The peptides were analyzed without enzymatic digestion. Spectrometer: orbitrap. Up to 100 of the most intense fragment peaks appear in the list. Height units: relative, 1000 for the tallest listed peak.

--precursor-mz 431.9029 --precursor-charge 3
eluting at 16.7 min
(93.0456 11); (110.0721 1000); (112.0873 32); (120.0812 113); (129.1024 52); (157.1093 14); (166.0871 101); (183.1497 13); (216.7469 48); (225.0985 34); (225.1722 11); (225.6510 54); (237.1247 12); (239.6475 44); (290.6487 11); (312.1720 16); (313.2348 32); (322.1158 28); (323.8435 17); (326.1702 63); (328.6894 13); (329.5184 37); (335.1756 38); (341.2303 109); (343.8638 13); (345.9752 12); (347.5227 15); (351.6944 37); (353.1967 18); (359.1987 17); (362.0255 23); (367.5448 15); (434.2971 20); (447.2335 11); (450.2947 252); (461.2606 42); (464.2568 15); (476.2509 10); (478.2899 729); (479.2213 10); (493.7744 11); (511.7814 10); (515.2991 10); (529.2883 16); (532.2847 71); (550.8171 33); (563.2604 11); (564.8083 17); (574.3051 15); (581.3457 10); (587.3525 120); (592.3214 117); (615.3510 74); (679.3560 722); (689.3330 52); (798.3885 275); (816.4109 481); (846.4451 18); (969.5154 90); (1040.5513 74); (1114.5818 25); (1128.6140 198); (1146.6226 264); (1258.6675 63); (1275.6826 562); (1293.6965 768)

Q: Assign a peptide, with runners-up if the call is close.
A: RLAHHSQRAAF
Assignment confidence: very high
Other candidates: none found

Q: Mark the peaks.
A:
mz,ion
110.0721,imm H
112.0873,imm R-NH3
120.0812,imm F
166.0871,y(1)+
225.0985,HS internal
237.1247,y(2)+
239.6475,b(4)++
313.2348,a(3)+
341.2303,b(3)+
351.6944,b(6)++
447.2335,y(4)-NH3+
450.2947,a(4)+
461.2606,b(4)-NH3+
464.2568,y(4)+
478.2899,b(4)+
493.7744,b(8)++
529.2883,b(9)++
564.8083,b(10)++
587.3525,a(5)+
592.3214,y(5)+
615.3510,b(5)+
679.3560,y(6)+
798.3885,y(7)-H2O+
816.4109,y(7)+
969.5154,b(8)-NH3+
1040.5513,b(9)-NH3+
1128.6140,b(10)+
1293.6965,prec+